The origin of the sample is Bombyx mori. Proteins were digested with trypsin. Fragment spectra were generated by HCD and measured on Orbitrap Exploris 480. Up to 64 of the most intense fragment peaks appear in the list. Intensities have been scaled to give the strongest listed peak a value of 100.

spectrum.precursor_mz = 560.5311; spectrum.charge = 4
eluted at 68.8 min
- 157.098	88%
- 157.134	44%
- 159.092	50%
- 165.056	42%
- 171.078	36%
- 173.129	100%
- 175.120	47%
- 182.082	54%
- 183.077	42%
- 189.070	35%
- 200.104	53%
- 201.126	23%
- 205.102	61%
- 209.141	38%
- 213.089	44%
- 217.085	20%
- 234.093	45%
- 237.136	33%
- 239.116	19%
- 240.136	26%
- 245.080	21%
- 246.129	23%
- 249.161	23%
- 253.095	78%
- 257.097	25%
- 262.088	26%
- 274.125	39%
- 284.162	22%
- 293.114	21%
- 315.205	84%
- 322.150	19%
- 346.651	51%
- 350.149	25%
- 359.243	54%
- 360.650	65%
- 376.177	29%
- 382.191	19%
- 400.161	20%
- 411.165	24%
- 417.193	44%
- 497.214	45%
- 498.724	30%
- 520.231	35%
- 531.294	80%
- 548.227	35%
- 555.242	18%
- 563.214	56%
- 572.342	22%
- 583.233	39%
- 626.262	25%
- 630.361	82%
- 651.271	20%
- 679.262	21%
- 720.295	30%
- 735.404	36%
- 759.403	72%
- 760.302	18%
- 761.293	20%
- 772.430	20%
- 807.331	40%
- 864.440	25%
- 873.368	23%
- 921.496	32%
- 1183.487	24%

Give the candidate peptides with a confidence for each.
HVDC(cam)AHIYLNEKEVGDALR
Match confidence: near certain, 99%

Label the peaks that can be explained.
175.120 is y1 | 359.243 is y3 | 531.294 is y5 | 630.361 is y6 | 759.403 is y7 | 237.136 is b2 | 583.233 is b5 | 720.295 is b6 | 360.650 is b6++ | 417.193 is b7++ | 498.724 is b8++ | 209.141 is a2 | 555.242 is a5

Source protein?
NADP-dependent oxidoreductase domain-containing protein (A0A8R2ALZ1), residues 44 to 62 (other genes whose proteins hold it: 1).

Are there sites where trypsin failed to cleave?
Count: 1. Location: after K12.

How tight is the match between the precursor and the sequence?
The m/z should be 560.5286 in theory, so the error is +4.5 ppm.

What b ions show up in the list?
b2, b5, b6, b7 and b8.